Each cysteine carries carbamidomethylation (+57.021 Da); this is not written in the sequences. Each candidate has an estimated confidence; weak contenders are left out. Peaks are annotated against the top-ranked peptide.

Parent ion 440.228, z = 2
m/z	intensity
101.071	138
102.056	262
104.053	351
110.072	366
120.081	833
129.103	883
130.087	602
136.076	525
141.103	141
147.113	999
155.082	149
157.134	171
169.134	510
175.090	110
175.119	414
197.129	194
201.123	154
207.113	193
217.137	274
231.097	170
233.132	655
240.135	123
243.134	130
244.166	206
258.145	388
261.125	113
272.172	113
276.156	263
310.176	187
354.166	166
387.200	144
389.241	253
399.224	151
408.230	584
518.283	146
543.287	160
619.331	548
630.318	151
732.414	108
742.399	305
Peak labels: 147.11 -> y1 +K | 276.16 -> y2 +E | 389.24 -> y3 +L | 518.28 -> y4 +E | 619.33 -> y5 +T | 261.13 -> b2 +LM(+15.99) | 129.10 -> y1-H2O | 130.09 -> y1-NH3 | 258.15 -> y2-H2O | 197.13 -> b2-CH4SO | 233.13 -> a2 | 408.23 -> p-CH4SO++ | 102.06 -> immonium E | 104.05 -> immonium M
Peptide: LM(+15.99)TELEK
Match confidence: firm, 99%
Formula: C37H66N8O14S
Share of listed intensity explained: 51%
Bonds covered: 5 of 6
Precursor neutral mass: 878.441 Da

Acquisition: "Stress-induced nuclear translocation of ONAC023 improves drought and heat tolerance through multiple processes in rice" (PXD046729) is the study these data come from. The biological material was derived from Oryza sativa. Seedlings crosslinked with EGS and formaldehyde, proteins extracted and immunoprecipitated with anti-FLAG magnetic beads, eluted, briefly run on SDS-PAGE, in-gel trypsin digestion; LC-MS/MS on Orbitrap Velos Pro. Sample details: strain: Zhonghua 11 (japonica); material: seedlings; extract: anti-FLAG immunoprecipitation, in-gel trypsin digest. For these measurements the instrument was LTQ Orbitrap Velos.